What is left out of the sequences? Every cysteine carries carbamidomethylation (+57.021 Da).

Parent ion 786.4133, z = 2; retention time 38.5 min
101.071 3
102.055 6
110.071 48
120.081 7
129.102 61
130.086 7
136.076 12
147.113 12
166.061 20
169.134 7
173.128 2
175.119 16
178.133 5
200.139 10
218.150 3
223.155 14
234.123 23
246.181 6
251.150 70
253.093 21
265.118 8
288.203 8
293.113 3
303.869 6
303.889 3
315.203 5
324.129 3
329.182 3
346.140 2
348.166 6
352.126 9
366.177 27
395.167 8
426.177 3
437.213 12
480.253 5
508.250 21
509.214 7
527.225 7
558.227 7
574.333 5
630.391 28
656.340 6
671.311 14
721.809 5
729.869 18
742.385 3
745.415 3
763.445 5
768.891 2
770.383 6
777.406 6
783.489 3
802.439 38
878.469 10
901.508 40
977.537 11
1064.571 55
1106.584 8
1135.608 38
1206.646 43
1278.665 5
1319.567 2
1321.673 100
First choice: LHDAAYVGDLQTLR - 99%
Molecular formula: C69H110N20O22; Calculated mass: 1570.8104 Da; Backbone bonds with an ion: 11 of 13; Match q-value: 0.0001; Taxon: Homo sapiens; Neutral mass: 1570.812 Da
Assignments:
175.119	y1 +R
288.203	y2 +L
630.391	y5 +LQT
745.415	y6 +D
802.439	y7 +G
901.508	y8 +V
1064.571	y9 +Y
1135.608	y10 +A
1206.646	y11 +A
1321.673	y12 +D
729.869	y13(2+) +H
251.150	b2 +LH
366.177	b3 +D
437.213	b4 +A
508.250	b5 +A
671.311	b6 +Y
770.383	b7 +V
348.166	b3-18
223.155	a2
480.253	a5
742.385	a7
777.406	prec-18(2+)
253.093	int. HD
324.129	int. HDA
395.167	int. HDAA
101.071	imm Q
110.071	imm H
136.076	imm Y

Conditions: Sample species: Homo sapiens. Experimental condition: material: right atrium biopsy; clinical group: mitral valve regurgitation; fraction: 12. Proteins were cut into peptides with trypsin. Measured on Q Exactive (HCD).